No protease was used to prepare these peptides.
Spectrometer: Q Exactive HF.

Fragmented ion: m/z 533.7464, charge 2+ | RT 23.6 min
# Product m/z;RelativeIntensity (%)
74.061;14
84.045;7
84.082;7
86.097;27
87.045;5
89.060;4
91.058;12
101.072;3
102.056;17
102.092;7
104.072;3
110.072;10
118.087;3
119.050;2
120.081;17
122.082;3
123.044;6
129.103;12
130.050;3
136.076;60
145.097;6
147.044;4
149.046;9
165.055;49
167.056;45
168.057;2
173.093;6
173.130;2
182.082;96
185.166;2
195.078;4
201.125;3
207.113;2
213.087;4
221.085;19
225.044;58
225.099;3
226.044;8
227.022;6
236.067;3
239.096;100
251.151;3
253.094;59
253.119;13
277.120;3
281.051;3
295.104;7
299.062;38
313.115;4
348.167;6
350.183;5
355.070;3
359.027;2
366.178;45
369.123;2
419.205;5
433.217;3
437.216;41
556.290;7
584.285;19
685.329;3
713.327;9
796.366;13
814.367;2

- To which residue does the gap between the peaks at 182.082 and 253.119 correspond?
  The difference is 71.037, which corresponds to alanine (A), residue mass 71.037.

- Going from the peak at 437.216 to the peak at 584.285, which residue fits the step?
  With a residue mass of 147.068, phenylalanine (F) matches the gap of 147.069.

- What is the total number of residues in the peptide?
  The peptide has 9 residues.

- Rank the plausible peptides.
  1) DHIAFETAY: 99%

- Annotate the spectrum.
  - y(1), 182.082
- y(2), 253.119
- b(2), 253.094
- b(3), 366.178
- b(4), 437.216
- b(5), 584.285
- b(6), 713.327
- b(3)-H2O, 348.167
- b(4)-H2O, 419.205
- b(7)-H2O, 796.366
- a(2), 225.099
- a(5), 556.290
- a(6), 685.329
- internal TA-CO, 145.097
- internal TA, 173.093
- internal HI, 251.151
- internal FE, 277.120
- imm(T), 74.061
- imm(E-H2O), 84.045
- imm(L/I), 86.097
- imm(E), 102.056
- imm(H), 110.072
- imm(F), 120.081
- imm(Y), 136.076

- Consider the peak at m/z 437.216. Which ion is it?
  That's b(4) at m/z 437.216, in other words the first 4 residues (DHIA), charge 1+.